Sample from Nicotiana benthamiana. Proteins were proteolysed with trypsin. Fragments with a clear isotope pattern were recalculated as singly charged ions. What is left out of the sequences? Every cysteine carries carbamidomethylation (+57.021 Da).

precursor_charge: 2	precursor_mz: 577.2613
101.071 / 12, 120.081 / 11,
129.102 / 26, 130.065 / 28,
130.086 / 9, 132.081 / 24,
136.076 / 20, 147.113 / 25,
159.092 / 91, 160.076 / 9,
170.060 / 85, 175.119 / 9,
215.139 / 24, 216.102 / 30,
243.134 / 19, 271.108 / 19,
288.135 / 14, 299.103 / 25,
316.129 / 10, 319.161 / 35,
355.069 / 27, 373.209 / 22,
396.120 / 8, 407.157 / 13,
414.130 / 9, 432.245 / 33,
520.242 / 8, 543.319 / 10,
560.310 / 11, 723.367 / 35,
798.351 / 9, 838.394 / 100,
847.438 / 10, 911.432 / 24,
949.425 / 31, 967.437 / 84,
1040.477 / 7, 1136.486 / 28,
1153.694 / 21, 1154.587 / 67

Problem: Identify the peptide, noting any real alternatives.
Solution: WEDYQLGDK (confidence 99%)

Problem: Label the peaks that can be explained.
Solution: [(101.071, "imm. Q"), (129.102, "y1-H2O"), (130.086, "y1-NH3"), (136.076, "imm. Y"), (147.113, "y1"), (159.092, "imm. W"), (288.135, "a2"), (316.129, "b2"), (319.161, "y3"), (407.157, "DYQ internal"), (432.245, "y4"), (520.242, "DYQL internal"), (723.367, "y6"), (838.394, "y7"), (949.425, "y8-H2O"), (967.437, "y8")]

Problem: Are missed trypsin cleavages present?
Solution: Zero.

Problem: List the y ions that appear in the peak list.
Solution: y1, y3, y4, y6, y7 and y8.

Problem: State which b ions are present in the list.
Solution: b2.

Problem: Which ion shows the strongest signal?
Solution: That's y7 at m/z 838.394, in other words the last 7 residues (DYQLGDK), charge 1+.